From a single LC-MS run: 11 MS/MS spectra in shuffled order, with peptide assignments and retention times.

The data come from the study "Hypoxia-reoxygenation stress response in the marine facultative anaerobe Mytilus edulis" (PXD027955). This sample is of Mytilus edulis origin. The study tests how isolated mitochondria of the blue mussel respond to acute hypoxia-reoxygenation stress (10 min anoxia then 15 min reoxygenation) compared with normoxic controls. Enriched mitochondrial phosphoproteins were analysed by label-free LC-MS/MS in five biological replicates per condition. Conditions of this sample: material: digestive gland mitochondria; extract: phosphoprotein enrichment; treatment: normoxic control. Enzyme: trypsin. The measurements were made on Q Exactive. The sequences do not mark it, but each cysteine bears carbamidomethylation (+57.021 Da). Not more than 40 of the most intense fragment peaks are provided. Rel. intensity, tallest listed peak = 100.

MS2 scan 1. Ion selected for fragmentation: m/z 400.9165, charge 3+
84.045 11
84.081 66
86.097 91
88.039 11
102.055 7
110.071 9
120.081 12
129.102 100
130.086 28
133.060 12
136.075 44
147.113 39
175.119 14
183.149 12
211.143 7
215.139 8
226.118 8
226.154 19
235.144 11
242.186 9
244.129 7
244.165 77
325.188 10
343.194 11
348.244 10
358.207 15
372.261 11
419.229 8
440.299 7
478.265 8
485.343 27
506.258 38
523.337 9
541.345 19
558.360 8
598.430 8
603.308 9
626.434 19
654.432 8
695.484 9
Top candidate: DKVYPILKPK (very strong, 99%)
Annotated peaks:
129.102	y(1)-H2O
86.097	immonium L/I
244.165	y(2)
84.081	immonium K-NH3
136.075	immonium Y
147.113	y(1)
506.258	b(4)
130.086	y(1)-NH3
485.343	y(4)
226.154	y(2)-H2O
183.149	PI-CO internal
88.039	a(1)
372.261	y(3)
343.194	b(3)
348.244	y(6)^2
325.188	b(3)-H2O
603.308	b(5)
242.186	LK internal
695.484	y(6)
226.118	b(2)-H2O
478.265	a(4)
598.430	y(5)
244.129	b(2)
211.143	PI internal
tR = 35.9 min

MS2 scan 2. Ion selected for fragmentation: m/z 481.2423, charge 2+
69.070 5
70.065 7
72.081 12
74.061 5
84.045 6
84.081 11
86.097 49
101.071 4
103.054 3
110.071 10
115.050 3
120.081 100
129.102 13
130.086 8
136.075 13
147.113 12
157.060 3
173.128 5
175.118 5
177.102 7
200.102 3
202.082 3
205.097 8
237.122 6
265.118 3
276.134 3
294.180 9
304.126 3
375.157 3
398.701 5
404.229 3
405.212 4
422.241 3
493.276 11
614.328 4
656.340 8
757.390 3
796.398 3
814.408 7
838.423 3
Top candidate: FGTYAQFK (very strong, 99%)
Annotated peaks:
120.081	immonium F
129.102	y(1)-H2O
136.075	immonium Y
147.113	y(1)
493.276	y(4)
84.081	immonium K-NH3
294.180	y(2)
205.097	b(2)
130.086	y(1)-NH3
656.340	y(5)
814.408	y(7)
177.102	a(2)
84.045	immonium Q-NH3
237.122	TY-CO internal
74.061	immonium T
398.701	y(7)-H2O^2
101.071	immonium Q
405.212	y(3)-NH3
757.390	y(6)
200.102	AQ internal
422.241	y(3)
404.229	y(3)-H2O
796.398	y(7)-H2O
276.134	QF internal
265.118	TY internal
tR = 57.6 min

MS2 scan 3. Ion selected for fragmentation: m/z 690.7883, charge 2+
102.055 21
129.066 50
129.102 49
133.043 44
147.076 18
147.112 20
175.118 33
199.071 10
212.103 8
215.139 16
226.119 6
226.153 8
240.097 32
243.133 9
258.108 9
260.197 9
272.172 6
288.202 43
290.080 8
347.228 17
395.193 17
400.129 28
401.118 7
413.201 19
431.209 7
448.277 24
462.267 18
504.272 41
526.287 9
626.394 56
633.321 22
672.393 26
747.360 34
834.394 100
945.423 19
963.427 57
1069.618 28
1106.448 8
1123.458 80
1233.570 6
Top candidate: EQCESNESELR (very strong, 99%)
Annotated peaks:
834.394	y(7)
1123.458	y(9)
963.427	y(8)
133.043	immonium C(cam)
288.202	y(2)
504.272	y(4)
747.360	y(6)
175.118	y(1)
240.097	b(2)-H2O
400.129	b(3)-H2O
633.321	y(5)
102.055	a(1)
945.423	y(8)-H2O
215.139	EL-CO internal
258.108	b(2)
243.133	EL internal
290.080	CE internal
1106.448	y(9)-NH3
401.118	b(3)-NH3
tR = 24.7 min

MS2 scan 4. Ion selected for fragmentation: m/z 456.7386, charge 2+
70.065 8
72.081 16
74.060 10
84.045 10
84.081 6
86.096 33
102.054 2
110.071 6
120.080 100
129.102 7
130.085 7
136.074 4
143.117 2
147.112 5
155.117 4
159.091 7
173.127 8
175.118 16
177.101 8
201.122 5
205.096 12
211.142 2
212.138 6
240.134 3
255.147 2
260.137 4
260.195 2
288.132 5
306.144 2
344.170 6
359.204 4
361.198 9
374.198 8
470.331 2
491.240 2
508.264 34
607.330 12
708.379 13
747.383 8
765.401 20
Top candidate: FGTVFWR (very strong, 99%)
Annotated peaks:
120.080	immonium F
508.264	y(3)
765.401	y(6)
72.081	immonium V
175.118	y(1)
708.379	y(5)
205.096	b(2)
607.330	y(4)
74.060	immonium T
361.198	y(2)
173.127	TV-CO internal
374.198	y(6)-H2O^2
747.383	y(6)-H2O
177.101	a(2)
159.091	immonium W
344.170	y(2)-NH3
201.122	TV internal
288.132	b(3)-H2O
306.144	b(3)
491.240	y(3)-NH3
tR = 89.7 min

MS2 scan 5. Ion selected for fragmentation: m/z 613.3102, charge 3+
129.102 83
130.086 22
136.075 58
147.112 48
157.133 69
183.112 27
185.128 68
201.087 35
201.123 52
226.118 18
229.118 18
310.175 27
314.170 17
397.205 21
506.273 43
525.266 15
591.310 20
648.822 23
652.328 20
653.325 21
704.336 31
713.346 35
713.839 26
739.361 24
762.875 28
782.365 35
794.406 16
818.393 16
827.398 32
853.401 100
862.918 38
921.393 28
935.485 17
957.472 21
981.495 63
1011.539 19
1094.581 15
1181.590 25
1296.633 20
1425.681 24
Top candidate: LAEVEDSLKAEQQSYK (very strong, 99%)
Annotated peaks:
853.401	y(7)
129.102	y(1)-H2O
157.133	a(2)
185.128	b(2)
981.495	y(8)
136.075	immonium Y
201.123	SL internal
147.112	y(1)
862.918	y(15)^2
713.346	y(12)^2
201.087	AE internal
782.365	y(6)
827.398	y(14)^2
704.336	y(12)-H2O^2
762.875	y(13)^2
310.175	y(2)
183.112	SL-H2O internal
1425.681	y(12)
648.822	y(11)^2
130.086	y(1)-NH3
653.325	y(5)
397.205	y(3)
1296.633	y(11)
591.310	y(10)^2
229.118	EV internal
314.170	b(3)
818.393	y(14)-H2O^2
1094.581	y(9)
525.266	y(4)
tR = 66.5 min

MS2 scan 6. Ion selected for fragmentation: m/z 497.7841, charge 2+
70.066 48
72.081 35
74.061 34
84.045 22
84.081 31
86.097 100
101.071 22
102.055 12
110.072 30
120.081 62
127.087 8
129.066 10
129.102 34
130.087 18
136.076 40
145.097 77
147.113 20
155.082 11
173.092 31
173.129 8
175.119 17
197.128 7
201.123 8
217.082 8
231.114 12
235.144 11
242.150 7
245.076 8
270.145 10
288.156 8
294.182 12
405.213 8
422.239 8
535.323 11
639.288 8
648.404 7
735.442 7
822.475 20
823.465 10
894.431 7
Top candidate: TASSLLQFK (very strong, 99%)
Annotated peaks:
86.097	immonium L/I
145.097	a(2)
120.081	immonium F
129.102	y(1)-H2O
74.061	a(1)
84.081	immonium K-NH3
173.092	b(2)
101.071	immonium Q
84.045	immonium Q-NH3
147.113	y(1)
822.475	y(7)
130.087	y(1)-NH3
294.182	y(2)
535.323	y(4)
155.082	b(2)-H2O
270.145	SSL-H2O internal
288.156	SSL internal
173.129	SL-CO internal
201.123	SL internal
405.213	y(3)-NH3
422.239	y(3)
242.150	LQ internal
648.404	y(5)
735.442	y(6)
tR = 70.2 min

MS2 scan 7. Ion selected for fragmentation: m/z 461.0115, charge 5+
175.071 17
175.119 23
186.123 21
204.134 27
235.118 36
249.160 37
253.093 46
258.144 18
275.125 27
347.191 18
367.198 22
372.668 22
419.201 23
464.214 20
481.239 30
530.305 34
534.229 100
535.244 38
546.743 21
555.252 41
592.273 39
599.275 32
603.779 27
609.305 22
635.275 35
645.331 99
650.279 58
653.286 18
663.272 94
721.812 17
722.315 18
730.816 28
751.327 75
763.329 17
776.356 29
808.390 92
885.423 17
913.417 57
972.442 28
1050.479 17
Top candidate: FRDDELHHHDTGLEHDAEK (very strong, 99%)
Annotated peaks:
534.229	b(4)
663.272	b(5)
913.417	b(7)
635.275	a(5)
599.275	y(5)
776.356	b(6)
730.816	b(12)^2
419.201	b(3)
347.191	y(3)
258.144	y(2)-H2O
722.315	b(12)-H2O^2 13C
721.812	b(12)-H2O^2
885.423	a(7)
1050.479	b(8)
tR = 33.9 min

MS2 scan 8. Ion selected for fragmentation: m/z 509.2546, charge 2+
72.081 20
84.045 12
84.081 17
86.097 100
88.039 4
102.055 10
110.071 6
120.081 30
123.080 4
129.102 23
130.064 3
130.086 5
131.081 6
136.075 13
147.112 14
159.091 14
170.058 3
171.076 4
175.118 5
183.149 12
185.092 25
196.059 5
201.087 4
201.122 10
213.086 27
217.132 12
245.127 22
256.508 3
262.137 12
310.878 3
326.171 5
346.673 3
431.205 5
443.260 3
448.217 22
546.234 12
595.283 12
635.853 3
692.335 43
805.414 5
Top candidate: DPLPFWDK (very strong, 99%)
Annotated peaks:
86.097	immonium L/I
692.335	y(5)
120.081	immonium F
213.086	b(2)
185.092	a(2)
129.102	y(1)-H2O
448.217	y(3)
245.127	PF internal
84.081	immonium K-NH3
147.112	y(1)
159.091	immonium W
217.132	PF-CO internal
546.234	PFWD internal
262.137	y(2)
595.283	y(4)
130.086	y(1)-NH3
805.414	y(6)
431.205	PFW internal
326.171	b(3)
88.039	a(1)
346.673	y(5)^2
tR = 108.7 min

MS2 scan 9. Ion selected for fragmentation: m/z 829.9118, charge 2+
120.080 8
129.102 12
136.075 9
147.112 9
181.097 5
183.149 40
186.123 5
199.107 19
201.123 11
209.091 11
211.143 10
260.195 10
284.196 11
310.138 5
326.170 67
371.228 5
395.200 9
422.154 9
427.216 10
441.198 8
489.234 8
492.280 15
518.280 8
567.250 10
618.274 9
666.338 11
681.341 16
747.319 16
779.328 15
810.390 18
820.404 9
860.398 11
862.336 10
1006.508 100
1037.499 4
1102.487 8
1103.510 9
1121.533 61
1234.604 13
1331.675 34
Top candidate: EPTPIDPVEYEELK (very strong, 99%)
Annotated peaks:
1006.508	y(8)
326.170	PID internal
1121.533	y(9)
183.149	PI-CO internal
1331.675	y(11)
199.107	a(2)
810.390	y(6)
747.319	PVEYEE internal
681.341	y(5)
1234.604	y(10)
129.102	y(1)-H2O
209.091	b(2)-H2O
666.338	y(11)^2
211.143	PI internal
260.195	y(2)
427.216	TPID internal
136.075	immonium Y
618.274	PVEYE internal
147.112	y(1)
422.154	EYE internal
1103.510	y(9)-H2O
489.234	PVEY internal
441.198	DPVE internal
518.280	y(4)
310.138	b(3)-H2O
371.228	y(3)-H2O
tR = 95.3 min

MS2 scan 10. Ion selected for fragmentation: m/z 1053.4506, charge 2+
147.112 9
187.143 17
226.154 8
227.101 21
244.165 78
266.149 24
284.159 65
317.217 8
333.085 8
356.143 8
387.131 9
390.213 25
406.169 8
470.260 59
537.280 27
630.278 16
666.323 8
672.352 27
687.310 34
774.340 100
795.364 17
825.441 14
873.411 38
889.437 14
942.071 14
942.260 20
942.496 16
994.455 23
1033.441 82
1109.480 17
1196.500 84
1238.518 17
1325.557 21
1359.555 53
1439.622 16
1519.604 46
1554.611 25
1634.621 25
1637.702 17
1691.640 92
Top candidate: ISTLGDCYYCVSGCPEPK (very strong, 99%)
Annotated peaks:
774.340	y(7)
1691.640	y(14)
1196.500	y(10)
1033.441	y(9)
244.165	y(2)
284.159	b(3)-H2O
470.260	y(4)
1359.555	y(11)
1519.604	y(12)
873.411	y(8)
687.310	y(6)
1634.621	y(13)
227.101	PE internal
147.112	y(1)
387.131	CPE internal
226.154	y(2)-H2O
333.085	GDC internal
tR = 83.6 min

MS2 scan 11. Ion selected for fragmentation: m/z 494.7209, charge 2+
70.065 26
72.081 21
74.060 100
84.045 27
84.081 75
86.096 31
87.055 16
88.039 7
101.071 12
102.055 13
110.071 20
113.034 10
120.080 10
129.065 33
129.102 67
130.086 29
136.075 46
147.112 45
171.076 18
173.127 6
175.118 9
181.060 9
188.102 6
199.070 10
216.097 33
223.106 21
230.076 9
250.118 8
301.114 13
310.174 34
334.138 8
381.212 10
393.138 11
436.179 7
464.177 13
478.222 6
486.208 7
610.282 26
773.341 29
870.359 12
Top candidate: TNYDNAYK (very strong, 99%)
Annotated peaks:
74.060	a(1)
84.081	immonium K-NH3
129.102	y(1)-H2O
136.075	immonium Y
147.112	y(1)
310.174	y(2)
216.097	b(2)
773.341	y(6)
130.086	y(1)-NH3
610.282	y(5)
87.055	immonium N
464.177	YDNA internal
301.114	DNA internal
870.359	y(7)-NH3
393.138	NYD internal
199.070	b(2)-NH3
381.212	y(3)
230.076	DN internal
486.208	prec-NH3^2
88.039	immonium D
188.102	a(2)
478.222	y(4)-NH3
tR = 25.3 min